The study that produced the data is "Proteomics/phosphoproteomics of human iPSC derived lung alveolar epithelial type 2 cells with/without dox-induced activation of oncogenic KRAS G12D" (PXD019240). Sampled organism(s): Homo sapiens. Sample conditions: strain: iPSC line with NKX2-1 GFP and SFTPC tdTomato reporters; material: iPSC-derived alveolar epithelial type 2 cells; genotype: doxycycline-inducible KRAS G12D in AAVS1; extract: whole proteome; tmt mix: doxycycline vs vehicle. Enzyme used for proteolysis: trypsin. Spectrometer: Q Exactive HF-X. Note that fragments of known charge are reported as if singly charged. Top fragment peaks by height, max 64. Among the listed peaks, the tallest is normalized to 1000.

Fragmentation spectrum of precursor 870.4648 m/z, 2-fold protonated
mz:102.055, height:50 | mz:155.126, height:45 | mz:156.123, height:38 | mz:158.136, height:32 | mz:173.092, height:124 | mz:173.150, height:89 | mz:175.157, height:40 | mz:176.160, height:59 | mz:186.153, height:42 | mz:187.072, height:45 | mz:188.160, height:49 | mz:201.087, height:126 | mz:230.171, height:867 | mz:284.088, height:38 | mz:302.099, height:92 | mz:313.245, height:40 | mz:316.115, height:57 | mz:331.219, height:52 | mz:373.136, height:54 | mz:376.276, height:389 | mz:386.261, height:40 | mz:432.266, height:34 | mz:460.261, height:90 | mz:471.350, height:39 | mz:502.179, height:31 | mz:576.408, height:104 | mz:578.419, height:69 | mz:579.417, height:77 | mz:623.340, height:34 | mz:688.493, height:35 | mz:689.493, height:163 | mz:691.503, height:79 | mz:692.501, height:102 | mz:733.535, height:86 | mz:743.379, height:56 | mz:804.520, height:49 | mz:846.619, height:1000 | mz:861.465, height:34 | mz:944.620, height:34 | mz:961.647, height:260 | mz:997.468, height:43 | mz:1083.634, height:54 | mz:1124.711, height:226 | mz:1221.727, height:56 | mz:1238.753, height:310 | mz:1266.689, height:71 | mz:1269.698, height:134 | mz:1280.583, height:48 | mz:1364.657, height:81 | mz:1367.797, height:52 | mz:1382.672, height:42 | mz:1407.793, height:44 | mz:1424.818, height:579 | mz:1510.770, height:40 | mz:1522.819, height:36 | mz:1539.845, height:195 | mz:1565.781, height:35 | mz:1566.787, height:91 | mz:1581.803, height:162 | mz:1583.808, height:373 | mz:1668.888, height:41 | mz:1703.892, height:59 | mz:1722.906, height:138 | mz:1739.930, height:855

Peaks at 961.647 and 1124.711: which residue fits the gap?
The gap comes to 163.064. The residue that fits is tyrosine (Y), residue mass 163.063.

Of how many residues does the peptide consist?
It contains 11 residues.

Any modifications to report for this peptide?
Yes: a TMT 6/10/11-plex tag on K10 and a TMT 6/10/11-plex tag on K11.

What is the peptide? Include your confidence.
AEDGENYDIK[+229.1629]K[+229.1629]
ID confidence: 99%
Alternative assignments: none in contention

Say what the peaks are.
376.276 → y1 +K[+229.1629]
733.535 → y2 +K[+229.1629]
846.619 → y3 +I
961.647 → y4 +D
1124.711 → y5 +Y
1238.753 → y6 +N
1367.797 → y7 +E
1424.818 → y8 +G
1539.845 → y9 +D
1668.888 → y10 +E
201.087 → b2 +AE
316.115 → b3 +D
373.136 → b4 +G
502.179 → b5 +E
1364.657 → b10
944.620 → y4-NH3
1221.727 → y6-NH3
1407.793 → y8-NH3
1522.819 → y9-NH3
173.092 → a2
861.465 → precursor-H2O 2+
1739.930 → precursor
187.072 → internal GE
284.088 → internal EDG-H2O
302.099 → internal EDG
471.350 → internal IK[+229.1629]
102.055 → immonium E
230.171 → tag ion